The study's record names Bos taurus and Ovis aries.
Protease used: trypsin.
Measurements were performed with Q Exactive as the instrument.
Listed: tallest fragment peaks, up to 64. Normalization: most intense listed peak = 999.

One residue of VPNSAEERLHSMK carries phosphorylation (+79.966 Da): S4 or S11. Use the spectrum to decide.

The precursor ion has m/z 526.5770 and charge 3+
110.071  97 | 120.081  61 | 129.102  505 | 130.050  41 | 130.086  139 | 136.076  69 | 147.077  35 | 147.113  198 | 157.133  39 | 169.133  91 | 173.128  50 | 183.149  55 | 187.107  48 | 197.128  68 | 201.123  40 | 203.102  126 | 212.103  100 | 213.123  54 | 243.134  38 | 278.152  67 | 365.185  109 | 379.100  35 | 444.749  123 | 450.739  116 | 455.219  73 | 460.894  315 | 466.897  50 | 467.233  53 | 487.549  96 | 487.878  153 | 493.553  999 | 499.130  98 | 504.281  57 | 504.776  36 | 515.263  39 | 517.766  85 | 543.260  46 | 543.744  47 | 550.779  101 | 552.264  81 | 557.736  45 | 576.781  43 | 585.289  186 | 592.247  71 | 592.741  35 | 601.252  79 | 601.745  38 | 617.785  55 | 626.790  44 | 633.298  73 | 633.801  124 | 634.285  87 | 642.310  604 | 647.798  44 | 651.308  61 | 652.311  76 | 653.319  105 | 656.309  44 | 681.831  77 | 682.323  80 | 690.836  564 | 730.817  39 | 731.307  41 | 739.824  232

S4 is the modified position, so the peptide reads VPNS(+79.97)AEERLHSMK. Take y3 at 365.185, y7^2 at 450.739 and y9^2 at 550.779: this evidence fits S4 and not S11.

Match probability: 99%
Assignments: 147.113 [y1], 278.152 [y2], 365.185 [y3], 450.739 [y7^2], 515.263 [y8^2], 550.779 [y9^2], 739.824 [y12^2], 493.553 [y12^3], 197.128 [b2], 129.102 [y1-H2O], 130.086 [y1-NH3], 585.289 [y10-H3PO4^2], 642.310 [y11-H3PO4^2], 690.836 [y12-H3PO4^2], 730.817 [y12-H2O^2], 731.307 [y12-NH3^2], 169.133 [a2], 379.100 [PNS(+79.97) internal], 110.071 [imm. H]